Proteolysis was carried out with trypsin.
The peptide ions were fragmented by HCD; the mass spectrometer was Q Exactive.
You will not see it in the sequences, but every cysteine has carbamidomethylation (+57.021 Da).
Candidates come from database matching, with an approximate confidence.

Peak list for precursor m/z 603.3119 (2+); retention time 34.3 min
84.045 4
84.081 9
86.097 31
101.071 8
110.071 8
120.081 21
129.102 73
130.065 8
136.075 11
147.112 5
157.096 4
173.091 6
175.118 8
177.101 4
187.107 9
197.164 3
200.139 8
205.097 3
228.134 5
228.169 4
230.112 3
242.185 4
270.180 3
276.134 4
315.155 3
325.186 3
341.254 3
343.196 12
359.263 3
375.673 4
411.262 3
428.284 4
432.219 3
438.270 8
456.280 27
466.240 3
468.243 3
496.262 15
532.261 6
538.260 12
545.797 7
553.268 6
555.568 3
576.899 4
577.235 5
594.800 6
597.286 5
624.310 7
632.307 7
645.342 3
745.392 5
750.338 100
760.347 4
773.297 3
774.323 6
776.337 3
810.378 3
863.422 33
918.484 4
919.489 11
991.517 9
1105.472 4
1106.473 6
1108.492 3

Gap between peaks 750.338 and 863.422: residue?
Difference 113.084, in line with leucine or isoleucine (L/I) (residue mass 113.084).

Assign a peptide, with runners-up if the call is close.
{"N[Deamidated]VKLPDAYER": "99%"}

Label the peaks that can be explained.
immonium E-18 at 84.045, immonium K-17 at 84.081, immonium L/I at 86.097, immonium Y at 136.075, y1 at 175.118, a2 at 187.107, internal VK at 228.169, internal KL at 242.185, b3-18 at 325.186, internal VKL at 341.254, b3 at 343.196, y6^2+ at 375.673, a4 at 428.284, y7^2+ at 432.219, b4-18 at 438.270, b4 at 456.280, y8^2+ at 496.262, y4 at 538.260, y9^2+ at 545.797, prec-17^2+ at 594.800, y6 at 750.338, y7 at 863.422, y8 at 991.517

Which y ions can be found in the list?
y1, y4, y6, y7, y8 and y9.

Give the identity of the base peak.
What appears at m/z 750.338 is y6, namely the last 6 residues (PDAYER), charge 1+.